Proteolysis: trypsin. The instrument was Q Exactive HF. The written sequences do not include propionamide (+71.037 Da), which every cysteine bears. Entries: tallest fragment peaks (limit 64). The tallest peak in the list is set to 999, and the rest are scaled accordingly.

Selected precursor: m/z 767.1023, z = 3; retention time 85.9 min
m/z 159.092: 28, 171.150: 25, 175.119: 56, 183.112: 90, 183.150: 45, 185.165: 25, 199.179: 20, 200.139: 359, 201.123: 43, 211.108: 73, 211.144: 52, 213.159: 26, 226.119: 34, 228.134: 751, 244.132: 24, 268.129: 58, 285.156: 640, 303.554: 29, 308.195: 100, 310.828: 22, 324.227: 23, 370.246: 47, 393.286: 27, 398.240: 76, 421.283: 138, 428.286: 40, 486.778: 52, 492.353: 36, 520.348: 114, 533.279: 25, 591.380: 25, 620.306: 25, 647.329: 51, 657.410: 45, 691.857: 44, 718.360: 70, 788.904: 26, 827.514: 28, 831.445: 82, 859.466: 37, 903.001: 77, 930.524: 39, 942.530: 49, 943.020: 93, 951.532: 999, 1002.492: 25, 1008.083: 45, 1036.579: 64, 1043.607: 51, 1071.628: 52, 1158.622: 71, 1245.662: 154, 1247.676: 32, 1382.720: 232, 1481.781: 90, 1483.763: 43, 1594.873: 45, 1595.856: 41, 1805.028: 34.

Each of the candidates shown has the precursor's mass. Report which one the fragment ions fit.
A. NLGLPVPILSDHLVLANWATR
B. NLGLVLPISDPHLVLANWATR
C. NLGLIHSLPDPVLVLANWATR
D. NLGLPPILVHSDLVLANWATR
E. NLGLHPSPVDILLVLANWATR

D
Ion types: b and y; matched: 17 for A, 13 for B, 13 for C, 21 for D and 13 for E.

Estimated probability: 0.99
Fragment assignments:
  159.09 immonium W
  175.12 y1
  183.15 int LP-CO
  185.17 int LV-CO
  200.14 a2
  211.11 b2-NH3
  211.14 int LP
  213.16 int LV
  228.13 b2
  268.13 b3-NH3
  285.16 b3
  308.20 int LPP
  324.23 int PIL
  370.25 a4
  398.24 b4
  421.28 int LPPI
  520.35 int PPILV
  533.28 y4
  647.33 y5
  657.41 int PPILVH
  691.86 y12 2+
  718.36 y6
  831.45 y7
  903.00 y16 2+
  930.52 y8
  942.53 y17-H2O 2+
  943.02 y17-NH3 2+
  951.53 y17 2+
  1008.08 y18 2+
  1036.58 y19 2+
  1043.61 y9
  1158.62 y10
  1245.66 y11
  1382.72 y12
  1481.78 y13
  1594.87 y14
  1805.03 y16